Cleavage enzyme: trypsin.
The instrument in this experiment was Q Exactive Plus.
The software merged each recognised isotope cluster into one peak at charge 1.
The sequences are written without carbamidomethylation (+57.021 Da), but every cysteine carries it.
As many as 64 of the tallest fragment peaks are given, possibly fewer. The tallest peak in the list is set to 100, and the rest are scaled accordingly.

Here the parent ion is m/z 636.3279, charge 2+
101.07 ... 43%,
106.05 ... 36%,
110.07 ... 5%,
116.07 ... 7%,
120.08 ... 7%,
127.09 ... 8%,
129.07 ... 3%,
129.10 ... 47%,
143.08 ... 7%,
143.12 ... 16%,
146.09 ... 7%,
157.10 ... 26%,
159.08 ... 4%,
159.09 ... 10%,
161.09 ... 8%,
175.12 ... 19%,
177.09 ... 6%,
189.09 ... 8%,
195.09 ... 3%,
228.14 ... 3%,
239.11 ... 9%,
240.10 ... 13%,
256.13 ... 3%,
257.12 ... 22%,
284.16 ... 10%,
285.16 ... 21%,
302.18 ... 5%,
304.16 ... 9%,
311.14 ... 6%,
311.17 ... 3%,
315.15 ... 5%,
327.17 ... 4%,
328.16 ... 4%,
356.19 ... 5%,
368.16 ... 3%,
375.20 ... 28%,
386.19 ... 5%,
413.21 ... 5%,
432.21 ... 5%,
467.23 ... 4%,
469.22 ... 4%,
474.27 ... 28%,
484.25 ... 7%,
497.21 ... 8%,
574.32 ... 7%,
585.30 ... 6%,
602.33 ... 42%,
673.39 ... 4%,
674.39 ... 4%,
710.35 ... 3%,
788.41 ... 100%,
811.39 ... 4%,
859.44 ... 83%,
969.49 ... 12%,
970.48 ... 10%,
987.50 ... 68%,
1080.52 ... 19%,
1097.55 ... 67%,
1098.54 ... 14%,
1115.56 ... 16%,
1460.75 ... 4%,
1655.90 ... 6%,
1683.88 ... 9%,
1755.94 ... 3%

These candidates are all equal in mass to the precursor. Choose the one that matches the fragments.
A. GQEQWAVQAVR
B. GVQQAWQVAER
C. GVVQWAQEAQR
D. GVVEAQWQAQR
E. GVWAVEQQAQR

Option B, GVQQAWQVAER. b and y ions with a match: 2 for A, 13 for B, 5 for C, 5 for D and 5 for E.

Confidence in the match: very strong
Fragment ions: 101.07 imm Q; 129.10 a2; 157.10 b2; 159.09 imm W; 175.12 y1; 228.14 internal VQ; 257.12 internal QQ; 285.16 b3; 304.16 y2; 315.15 internal WQ; 328.16 internal QQA; 356.19 internal VQQ; 375.20 y3; 386.19 internal QAW; 413.21 b4; 467.23 b5-NH3; 474.27 y4; 484.25 b5; 585.30 y5-NH3; 602.33 y5; 788.41 y6; 859.44 y7; 969.49 y8-H2O; 970.48 y8-NH3; 987.50 y8; 1098.54 y9-NH3; 1115.56 y9